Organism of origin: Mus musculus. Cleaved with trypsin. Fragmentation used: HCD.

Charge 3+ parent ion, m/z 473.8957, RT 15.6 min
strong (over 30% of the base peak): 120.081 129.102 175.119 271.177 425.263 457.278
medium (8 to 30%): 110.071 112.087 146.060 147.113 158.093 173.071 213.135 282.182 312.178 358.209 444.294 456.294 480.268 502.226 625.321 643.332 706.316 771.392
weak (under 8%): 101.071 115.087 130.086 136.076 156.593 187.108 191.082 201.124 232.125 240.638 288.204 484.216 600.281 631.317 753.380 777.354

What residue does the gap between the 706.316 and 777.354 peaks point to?
Delta = 71.038; match: alanine (A) (residue mass 71.037).

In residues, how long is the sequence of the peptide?
12 residues in total.

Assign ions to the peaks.
Imm-H 110.071; Imm-R-NH3 112.087; Imm-F 120.081; y2++ 156.593; y1-NH3 158.093; y1 175.119; y3++ 213.135; y2 312.178; y3 425.263; b5-H2O 484.216; b5 502.226; y4-H2O 625.321; y4 643.332; b7 706.316; y6 771.392; b8 777.354

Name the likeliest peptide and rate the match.
KNDGSFGAW(+31.99)LHR (90%)

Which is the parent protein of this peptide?
Complement C4-B (C4b, P01029), residues 1057 to 1068.

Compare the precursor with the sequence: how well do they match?
Compared with the calculated m/z (473.8970), the error amounts to -2.7 ppm.

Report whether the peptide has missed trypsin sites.
1; cleavage was missed after K1.